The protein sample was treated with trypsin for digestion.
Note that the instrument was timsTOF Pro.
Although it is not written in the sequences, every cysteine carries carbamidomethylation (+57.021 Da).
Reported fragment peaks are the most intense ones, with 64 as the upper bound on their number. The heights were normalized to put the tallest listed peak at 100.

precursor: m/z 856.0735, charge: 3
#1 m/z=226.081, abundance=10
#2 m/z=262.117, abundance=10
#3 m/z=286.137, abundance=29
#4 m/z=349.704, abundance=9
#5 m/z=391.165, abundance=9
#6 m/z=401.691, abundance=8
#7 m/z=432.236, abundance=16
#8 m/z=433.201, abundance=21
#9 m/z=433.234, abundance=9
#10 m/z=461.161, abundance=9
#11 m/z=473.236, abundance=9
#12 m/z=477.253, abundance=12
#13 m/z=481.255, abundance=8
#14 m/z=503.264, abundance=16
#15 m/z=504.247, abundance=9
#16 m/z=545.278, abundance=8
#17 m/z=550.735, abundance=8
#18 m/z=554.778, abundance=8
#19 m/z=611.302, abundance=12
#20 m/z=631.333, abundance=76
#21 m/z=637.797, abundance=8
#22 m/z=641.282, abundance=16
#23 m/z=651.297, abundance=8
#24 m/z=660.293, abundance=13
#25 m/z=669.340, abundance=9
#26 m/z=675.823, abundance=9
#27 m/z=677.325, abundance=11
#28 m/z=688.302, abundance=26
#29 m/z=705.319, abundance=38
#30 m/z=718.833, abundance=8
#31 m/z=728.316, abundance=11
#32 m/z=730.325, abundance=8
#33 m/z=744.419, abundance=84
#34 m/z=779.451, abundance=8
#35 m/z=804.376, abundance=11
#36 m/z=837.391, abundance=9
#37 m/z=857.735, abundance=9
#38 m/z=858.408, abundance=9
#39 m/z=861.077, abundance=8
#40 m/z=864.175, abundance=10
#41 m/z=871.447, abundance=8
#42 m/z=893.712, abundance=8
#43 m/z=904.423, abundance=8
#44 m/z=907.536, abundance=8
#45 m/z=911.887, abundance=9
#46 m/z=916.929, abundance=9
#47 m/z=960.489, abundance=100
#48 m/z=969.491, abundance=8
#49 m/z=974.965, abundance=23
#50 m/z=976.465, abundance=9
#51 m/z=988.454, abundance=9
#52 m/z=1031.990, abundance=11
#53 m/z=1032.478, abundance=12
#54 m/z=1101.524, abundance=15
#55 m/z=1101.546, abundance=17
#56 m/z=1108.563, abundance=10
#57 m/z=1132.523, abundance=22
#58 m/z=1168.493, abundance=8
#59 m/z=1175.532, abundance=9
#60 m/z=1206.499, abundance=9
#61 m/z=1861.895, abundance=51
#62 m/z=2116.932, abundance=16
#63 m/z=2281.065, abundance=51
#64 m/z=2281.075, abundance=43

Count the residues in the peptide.
It has 22 residues.

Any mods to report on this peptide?
Yes, report deamidation on N15.

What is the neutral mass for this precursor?
From (m/z − 1.00728) × 3 we get 2565.199 Da.

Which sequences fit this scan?
DGIFANSPWIDENFN[+0.9840]TIQAWAR (probable)

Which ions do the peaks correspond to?
262.117 -> internal NF, 286.137 -> b3, 391.165 -> internal ENF, 432.236 -> y3, 433.201 -> b4, 503.264 -> y4, 504.247 -> b5, 545.278 -> y9-H2O++, 611.302 -> y10++, 631.333 -> y5, 675.823 -> y11++, 677.325 -> a7, 688.302 -> b7-NH3, 705.319 -> b7, 744.419 -> y6, 960.489 -> y8, 974.965 -> y16++, 988.454 -> b9, 1031.990 -> y17++, 1101.546 -> b10, 1132.523 -> y19-NH3++, 1861.895 -> y15, 2116.932 -> b19-H2O, 2281.065 -> y19